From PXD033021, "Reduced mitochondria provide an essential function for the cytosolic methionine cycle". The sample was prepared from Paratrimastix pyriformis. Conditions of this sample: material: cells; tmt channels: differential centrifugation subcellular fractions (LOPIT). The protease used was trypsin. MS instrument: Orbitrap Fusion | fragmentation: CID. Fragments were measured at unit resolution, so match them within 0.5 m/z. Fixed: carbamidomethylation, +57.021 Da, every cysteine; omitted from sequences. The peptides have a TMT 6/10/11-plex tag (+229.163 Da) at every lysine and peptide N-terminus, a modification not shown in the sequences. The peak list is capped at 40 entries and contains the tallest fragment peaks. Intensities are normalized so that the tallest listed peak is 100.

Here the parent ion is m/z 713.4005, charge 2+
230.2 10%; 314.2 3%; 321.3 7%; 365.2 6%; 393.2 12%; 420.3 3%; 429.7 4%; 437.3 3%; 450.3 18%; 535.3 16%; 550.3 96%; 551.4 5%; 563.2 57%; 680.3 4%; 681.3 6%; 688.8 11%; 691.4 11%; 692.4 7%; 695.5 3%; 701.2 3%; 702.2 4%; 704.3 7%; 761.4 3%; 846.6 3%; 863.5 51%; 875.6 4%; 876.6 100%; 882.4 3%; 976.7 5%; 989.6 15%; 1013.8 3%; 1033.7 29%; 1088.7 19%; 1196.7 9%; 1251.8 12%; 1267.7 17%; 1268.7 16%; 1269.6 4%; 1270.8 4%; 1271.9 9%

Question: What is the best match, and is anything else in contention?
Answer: YGLPTDIVYR
Match confidence: confident, 99%
Could also be: none

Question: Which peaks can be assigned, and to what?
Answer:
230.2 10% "n/a"; 314.2 3% "n/a"; 321.3 7% "y2-NH3"; 365.2 6% "a1"; 393.2 12% "b1"; 420.3 3% "y3-NH3"; 429.7 4% "n/a"; 437.3 3% "y3"; 450.3 18% "b2"; 535.3 16% "a3"; 550.3 96% "y4"; 551.4 5% "y4+i"; 563.2 57% "b3"; 680.3 4% "n/a"; 681.3 6% "n/a"; 688.8 11% "n/a"; 691.4 11% "n/a"; 692.4 7% "n/a"; 695.5 3% "n/a"; 701.2 3% "n/a"; 702.2 4% "n/a"; 704.3 7% "n/a"; 761.4 3% "b5"; 846.6 3% "y7-NH3"; 863.5 51% "y7"; 875.6 4% "n/a"; 876.6 100% "b6"; 882.4 3% "n/a"; 976.7 5% "y8"; 989.6 15% "b7"; 1013.8 3% "n/a"; 1033.7 29% "y9"; 1088.7 19% "b8"; 1196.7 9% "n/a"; 1251.8 12% "b9"; 1267.7 17% "n/a"; 1268.7 16% "n/a"; 1269.6 4% "n/a"; 1270.8 4% "n/a"; 1271.9 9% "n/a"

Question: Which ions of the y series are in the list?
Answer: y3, y4, y7, y8 and y9.